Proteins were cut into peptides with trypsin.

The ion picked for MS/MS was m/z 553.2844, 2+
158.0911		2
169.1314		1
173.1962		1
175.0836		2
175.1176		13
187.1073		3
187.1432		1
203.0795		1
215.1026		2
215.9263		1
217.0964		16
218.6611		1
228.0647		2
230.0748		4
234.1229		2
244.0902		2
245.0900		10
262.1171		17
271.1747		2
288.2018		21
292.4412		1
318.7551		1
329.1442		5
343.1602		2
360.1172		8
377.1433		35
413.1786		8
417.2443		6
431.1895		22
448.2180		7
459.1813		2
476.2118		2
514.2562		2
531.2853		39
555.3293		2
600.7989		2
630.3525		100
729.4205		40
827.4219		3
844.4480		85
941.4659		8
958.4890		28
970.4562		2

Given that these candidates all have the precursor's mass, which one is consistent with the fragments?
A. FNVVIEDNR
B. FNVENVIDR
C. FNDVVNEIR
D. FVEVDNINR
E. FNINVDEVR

Choose C, FNDVVNEIR. Per candidate, the matched b and y ions number 4 for A, 4 for B, 11 for C, 2 for D and 4 for E.

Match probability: 99%
Identified fragments: 158.0911 (y(1)-NH3), 175.1176 (y(1)), 187.1073 (internal DV-CO), 215.1026 (internal DV), 230.0748 (internal ND), 234.1229 (a(2)), 244.0902 (internal NE), 245.0900 (b(2)-NH3), 262.1171 (b(2)), 271.1747 (y(2)-NH3), 288.2018 (y(2)), 329.1442 (internal NDV), 343.1602 (internal VNE), 360.1172 (b(3)-NH3), 377.1433 (b(3)), 417.2443 (y(3)), 448.2180 (a(4)), 459.1813 (b(4)-NH3), 476.2118 (b(4)), 514.2562 (y(4)-NH3), 531.2853 (y(4)), 630.3525 (y(5)), 729.4205 (y(6)), 827.4219 (y(7)-NH3), 844.4480 (y(7)), 941.4659 (y(8)-NH3), 958.4890 (y(8))